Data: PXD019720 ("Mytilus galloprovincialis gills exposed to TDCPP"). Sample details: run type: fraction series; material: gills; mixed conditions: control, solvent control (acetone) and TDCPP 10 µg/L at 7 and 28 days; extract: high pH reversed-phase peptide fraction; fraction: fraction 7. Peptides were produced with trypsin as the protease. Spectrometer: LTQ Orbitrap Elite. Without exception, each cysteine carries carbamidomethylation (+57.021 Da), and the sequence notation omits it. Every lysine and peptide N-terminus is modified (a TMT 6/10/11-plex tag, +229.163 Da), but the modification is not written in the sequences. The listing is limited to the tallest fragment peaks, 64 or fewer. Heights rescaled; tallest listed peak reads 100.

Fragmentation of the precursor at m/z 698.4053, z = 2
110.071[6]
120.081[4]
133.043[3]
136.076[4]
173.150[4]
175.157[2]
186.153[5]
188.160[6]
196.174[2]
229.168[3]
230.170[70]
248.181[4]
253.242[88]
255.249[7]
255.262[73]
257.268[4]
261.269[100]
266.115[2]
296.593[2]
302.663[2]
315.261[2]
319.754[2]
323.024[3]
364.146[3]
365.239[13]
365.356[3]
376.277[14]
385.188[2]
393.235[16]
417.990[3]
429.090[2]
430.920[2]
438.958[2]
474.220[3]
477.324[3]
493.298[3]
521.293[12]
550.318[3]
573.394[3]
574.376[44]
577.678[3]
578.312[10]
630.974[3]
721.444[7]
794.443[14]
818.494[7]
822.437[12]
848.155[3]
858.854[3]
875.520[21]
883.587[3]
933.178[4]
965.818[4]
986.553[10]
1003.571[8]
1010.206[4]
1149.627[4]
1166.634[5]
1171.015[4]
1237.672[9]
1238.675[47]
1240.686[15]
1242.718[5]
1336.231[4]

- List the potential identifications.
  YQGPFPTK (confident)

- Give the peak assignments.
  376.28	y1
477.32	y2
574.38	y3
721.44	y4
818.49	y5
875.52	y6
1003.57	y7
393.24	b1
521.29	b2
578.31	b3
822.44	b5
986.55	y7-NH3
365.24	a1
493.30	a2
550.32	a3
794.44	a5
120.08	Imm-F
136.08	Imm-Y
230.17	intact tag

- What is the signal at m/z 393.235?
  Peak m/z 393.235 -> b1: the first residue (Y), charge 1+.

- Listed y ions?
  y1, y2, y3, y4, y5, y6 and y7.

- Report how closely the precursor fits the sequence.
  With a calculated m/z of 698.4055, the error comes to -0.2 ppm.

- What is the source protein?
  Sialate O-acetylesterase (MGAL_10B088044, A0A8B6FQ59), residues 409 to 416.